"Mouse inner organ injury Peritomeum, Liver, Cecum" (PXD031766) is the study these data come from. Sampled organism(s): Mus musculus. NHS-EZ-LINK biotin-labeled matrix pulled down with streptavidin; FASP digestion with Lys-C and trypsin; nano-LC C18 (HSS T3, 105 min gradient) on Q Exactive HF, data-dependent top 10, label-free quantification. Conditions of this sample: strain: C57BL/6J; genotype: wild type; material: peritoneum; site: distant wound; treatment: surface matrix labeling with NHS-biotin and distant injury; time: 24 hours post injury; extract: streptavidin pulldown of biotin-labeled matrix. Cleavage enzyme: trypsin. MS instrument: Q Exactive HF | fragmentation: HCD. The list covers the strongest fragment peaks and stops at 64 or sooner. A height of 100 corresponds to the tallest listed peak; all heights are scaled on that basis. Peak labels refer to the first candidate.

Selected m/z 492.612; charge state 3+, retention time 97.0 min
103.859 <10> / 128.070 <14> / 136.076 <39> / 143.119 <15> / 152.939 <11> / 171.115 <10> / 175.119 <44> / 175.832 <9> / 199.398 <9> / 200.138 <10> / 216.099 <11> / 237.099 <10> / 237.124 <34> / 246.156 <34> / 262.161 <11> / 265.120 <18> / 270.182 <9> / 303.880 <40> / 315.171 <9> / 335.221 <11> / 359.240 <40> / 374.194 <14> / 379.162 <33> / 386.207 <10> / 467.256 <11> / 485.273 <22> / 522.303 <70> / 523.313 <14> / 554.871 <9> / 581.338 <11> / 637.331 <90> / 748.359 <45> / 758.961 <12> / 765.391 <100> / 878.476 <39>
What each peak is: 175.119 = y1 +R, 246.156 = y2 +A, 359.240 = y3 +L, 522.303 = y4 +Y, 637.331 = y5 +D, 765.391 = y6 +Q, 878.476 = y7 +L, 171.115 = b2 +VA, 270.182 = b3 +V, 485.273 = b5 +NT, 748.359 = y6-NH3, 374.194 = y6-H2O++, 143.119 = a2, 216.099 = int NT, 386.207 = int AVNT, 136.076 = Imm-Y
Leading candidate: VAVNTLLQDYLAR 0.99
Formula: C66H110N18O20
Intensity explained: 68%
Backbone bonds with an ion: 10 of 12
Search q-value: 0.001
Source protein: Cartilage intermediate layer protein 2 (Cilp2, D3Z7H8)
Location: 1027-1039
Organism: Mus musculus
Observed mass: 1474.814 Da
Order not fixed by the main ion series: V1-A2, N4-T5